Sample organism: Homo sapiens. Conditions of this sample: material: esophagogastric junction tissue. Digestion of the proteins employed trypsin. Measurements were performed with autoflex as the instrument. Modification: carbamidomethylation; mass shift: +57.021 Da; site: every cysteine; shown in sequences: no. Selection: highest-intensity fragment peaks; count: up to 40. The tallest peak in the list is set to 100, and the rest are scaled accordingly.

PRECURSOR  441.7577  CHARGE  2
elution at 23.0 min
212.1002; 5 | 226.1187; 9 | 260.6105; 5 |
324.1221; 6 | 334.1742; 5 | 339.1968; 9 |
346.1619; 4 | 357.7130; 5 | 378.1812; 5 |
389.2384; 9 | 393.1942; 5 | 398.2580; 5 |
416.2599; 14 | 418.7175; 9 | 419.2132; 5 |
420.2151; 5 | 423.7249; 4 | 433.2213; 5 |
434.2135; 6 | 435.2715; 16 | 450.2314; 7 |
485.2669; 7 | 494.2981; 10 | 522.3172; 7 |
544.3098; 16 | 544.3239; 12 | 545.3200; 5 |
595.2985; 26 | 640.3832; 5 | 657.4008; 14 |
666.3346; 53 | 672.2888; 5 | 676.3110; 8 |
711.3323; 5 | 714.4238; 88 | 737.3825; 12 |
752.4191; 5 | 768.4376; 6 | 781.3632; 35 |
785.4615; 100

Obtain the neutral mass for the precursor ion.
Subtract 1.00728 from the m/z and multiply the result by 2: 881.501 Da.

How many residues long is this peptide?
Peptide length = 9 residues.

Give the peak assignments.
y(4) 416.2599, y(5) +Q 544.3239, y(6) +L 657.4008, y(7) +G 714.4238, y(7)²⁺ 357.7130, y(8) +A 785.4615, b(3) +PAG 226.1187, b(4) +L 339.1968, y(6)-NH3 640.3832, y(8)-NH3 768.4376, b(5)-NH3 450.2314

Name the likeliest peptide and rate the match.
PAGLQGALR (confidence 0.99)